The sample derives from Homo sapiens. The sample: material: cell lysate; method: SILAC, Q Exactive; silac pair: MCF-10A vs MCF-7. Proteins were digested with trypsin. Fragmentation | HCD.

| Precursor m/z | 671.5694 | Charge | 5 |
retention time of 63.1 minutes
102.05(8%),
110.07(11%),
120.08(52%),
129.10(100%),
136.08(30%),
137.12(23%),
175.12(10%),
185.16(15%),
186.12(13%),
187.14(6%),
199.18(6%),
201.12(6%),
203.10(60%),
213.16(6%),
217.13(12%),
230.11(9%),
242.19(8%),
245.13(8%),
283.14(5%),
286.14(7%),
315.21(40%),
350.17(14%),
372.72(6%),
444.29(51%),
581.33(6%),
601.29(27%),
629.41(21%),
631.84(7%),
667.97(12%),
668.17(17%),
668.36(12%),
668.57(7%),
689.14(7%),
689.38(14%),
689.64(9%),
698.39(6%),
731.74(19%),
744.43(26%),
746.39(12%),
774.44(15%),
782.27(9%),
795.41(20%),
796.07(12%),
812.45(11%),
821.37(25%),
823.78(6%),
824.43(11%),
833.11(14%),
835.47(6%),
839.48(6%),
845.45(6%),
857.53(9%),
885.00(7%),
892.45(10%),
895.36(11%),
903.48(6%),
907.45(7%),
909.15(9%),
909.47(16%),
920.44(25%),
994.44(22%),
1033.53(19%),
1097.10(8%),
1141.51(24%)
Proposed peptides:
* RLSEDYGVLKTDEGIAYRGLFIIDGKGVLR | 0.90
PTMs: none
Chemical formula: C151H245N41O45
Calculated mass: 3352.8143 Da
Precursor mass error: -1.1 ppm
Matched intensity: 54%
Bond coverage: 13 of 29
From protein: Peroxiredoxin-2 (PRDX2, P32119)
Location: 110-139
Protein's organism: Homo sapiens
Order not fixed by the main ion series: R1-D5, Y6-G7, D12-L20, G25-K26, G27-L29
Annotated peaks: 175.12 = y(1), 444.29 = y(4), 629.41 = y(6), 315.21 = y(6)^2, 744.43 = y(7), 372.72 = y(7)^2, 1097.10 = y(20)^2, 731.74 = y(20)^3, 774.44 = y(21)^3, 601.29 = b(5), 821.37 = b(7), 920.44 = b(8), 1033.53 = b(9), 631.84 = b(11)^2, 746.39 = b(20)^3, 795.41 = b(21)^3, 833.11 = b(22)^3, 909.15 = b(24)^3, 892.45 = a(8), 667.97 = parent-18^5, 668.17 = parent-17^5, 185.16 = internal VL-28, 186.12 = internal GK, 201.12 = internal LS, 213.16 = internal VL, 242.19 = internal LK, 286.14 = internal IDG, 102.05 = E immonium, 120.08 = F immonium, 136.08 = Y immonium, 668.36 = parent-17^5 iso1, 668.57 = parent-17^5 iso2